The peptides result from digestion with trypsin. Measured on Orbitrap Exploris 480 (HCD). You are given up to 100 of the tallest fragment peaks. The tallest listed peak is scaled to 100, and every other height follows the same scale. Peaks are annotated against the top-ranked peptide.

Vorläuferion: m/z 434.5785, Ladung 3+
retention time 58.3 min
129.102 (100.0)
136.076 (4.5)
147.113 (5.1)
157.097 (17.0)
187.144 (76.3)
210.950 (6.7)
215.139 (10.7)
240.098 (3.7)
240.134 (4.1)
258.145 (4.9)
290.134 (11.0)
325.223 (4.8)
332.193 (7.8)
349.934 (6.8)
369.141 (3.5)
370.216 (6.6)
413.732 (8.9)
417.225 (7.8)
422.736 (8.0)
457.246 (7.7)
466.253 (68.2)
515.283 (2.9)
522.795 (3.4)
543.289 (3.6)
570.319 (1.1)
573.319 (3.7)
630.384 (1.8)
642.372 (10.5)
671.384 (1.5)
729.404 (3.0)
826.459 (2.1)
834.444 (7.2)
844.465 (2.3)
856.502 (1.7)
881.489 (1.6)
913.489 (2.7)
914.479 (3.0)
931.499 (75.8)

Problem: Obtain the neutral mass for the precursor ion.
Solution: With 1.00728 as the proton mass, (m/z − 1.00728) × 3 = 1300.714 Da.

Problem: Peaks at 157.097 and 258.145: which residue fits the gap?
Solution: With a residue mass of 101.048, threonine (T) matches the gap of 101.048.

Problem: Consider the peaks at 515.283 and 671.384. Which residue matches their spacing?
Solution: Spacing 156.101 -> arginine (R), residue mass 156.101.

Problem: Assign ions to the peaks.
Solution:
  129.102 a2
  136.076 imm(Y)
  157.097 b2
  187.144 int TI-CO
  215.139 int TI
  240.134 b3-H2O
  258.145 b3
  290.134 y3
  417.225 int PYR
  457.246 y8-H2O++
  466.253 y8++
  515.283 y5
  522.795 y9++
  573.319 y10++
  642.372 int PYRPK
  671.384 y6
  834.444 y7
  913.489 y8-H2O
  914.479 y8-NH3
  931.499 y8

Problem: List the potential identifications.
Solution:
1. GVTIPYRPKPSS | 0.99